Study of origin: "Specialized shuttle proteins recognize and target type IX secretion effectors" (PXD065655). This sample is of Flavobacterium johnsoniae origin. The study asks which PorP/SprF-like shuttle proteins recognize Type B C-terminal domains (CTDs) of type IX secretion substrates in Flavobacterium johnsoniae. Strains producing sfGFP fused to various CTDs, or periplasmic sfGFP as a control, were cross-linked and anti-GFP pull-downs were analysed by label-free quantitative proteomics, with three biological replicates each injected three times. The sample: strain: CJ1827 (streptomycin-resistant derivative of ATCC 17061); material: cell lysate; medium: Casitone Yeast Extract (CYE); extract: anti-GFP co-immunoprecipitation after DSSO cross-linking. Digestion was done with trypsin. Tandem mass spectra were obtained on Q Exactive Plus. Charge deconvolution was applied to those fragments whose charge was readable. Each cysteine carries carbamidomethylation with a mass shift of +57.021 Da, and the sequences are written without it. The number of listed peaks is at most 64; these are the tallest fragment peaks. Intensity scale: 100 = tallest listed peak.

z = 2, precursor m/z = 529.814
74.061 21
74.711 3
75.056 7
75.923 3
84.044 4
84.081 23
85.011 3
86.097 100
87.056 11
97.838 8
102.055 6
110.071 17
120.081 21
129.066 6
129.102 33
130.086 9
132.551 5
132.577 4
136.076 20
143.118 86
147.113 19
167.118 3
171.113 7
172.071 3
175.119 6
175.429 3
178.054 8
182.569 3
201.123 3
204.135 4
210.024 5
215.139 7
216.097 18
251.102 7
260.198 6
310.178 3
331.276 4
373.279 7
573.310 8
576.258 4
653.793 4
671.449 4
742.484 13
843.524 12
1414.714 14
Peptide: TNTANLALLK [confident]
Mods: none; Elemental formula: C46H83N13O15; Protein: Alpha-2-macroglobulin family protein (SAMN05444388_103406, A0A1M5LCA2); Residues: 351-360; Observed mass: 1057.613 Da; Order taken from the database: T1-N2, N5-A7
Matched peaks:
ion	m/z
a1	74.061
immonium K-NH3	84.081
immonium L/I	86.097
immonium N	87.056
y1-H2O	129.102
y1-NH3	130.086
y1	147.113
b2	216.097
y2	260.198
y3	373.279
y6	671.449
y7	742.484
y8	843.524